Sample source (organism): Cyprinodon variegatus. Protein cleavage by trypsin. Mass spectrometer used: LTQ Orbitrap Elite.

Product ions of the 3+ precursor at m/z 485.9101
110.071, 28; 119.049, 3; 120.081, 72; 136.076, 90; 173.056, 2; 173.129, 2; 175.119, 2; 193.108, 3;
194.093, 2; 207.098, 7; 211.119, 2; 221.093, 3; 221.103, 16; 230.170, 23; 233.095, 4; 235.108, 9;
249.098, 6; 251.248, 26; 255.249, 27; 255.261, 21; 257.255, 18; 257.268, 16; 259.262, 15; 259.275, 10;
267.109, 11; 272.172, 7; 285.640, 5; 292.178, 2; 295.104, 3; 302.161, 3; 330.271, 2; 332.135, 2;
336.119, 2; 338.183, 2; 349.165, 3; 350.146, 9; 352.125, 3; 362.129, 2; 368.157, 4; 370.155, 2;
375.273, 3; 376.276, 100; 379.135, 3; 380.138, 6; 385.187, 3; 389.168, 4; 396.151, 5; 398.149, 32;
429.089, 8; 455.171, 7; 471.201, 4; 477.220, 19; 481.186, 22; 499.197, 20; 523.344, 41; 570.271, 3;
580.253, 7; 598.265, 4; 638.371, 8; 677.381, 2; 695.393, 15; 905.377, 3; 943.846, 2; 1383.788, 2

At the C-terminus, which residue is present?
K (lysine).

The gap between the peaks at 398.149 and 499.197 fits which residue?
A gap of 101.048 fits threonine (T), residue mass 101.048.

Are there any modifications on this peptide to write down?
Yes, this peptide carries a TMT 6/10/11-plex tag on K10.

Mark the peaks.
376.28 y1 +K[+229.1629], 523.34 y2 +F, 638.37 y3 +D, 695.39 y4 +G, 398.15 b3 +MEH, 499.20 b4 +T, 598.27 b5 +V, 677.38 y4-H2O, 380.14 b3-H2O, 481.19 b4-H2O, 580.25 b5-H2O, 233.10 a2, 370.16 a3, 471.20 a4, 570.27 a5, 173.06 int GD, 221.09 int YG, 249.10 int EH-H2O, 267.11 int EH, 336.12 int YGD, 338.18 int HTV, 350.15 int EHT-H2O, 368.16 int EHT, 110.07 H immonium, 120.08 F immonium, 136.08 Y immonium, 230.17 cleaved tag

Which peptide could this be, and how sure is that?
MEHTVYGDFK[+229.1629]
Assignment confidence: near certain, 99%
Other contenders: none in contention

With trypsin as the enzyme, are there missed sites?
Missed cleavages: none.

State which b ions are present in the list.
b3, b4 and b5.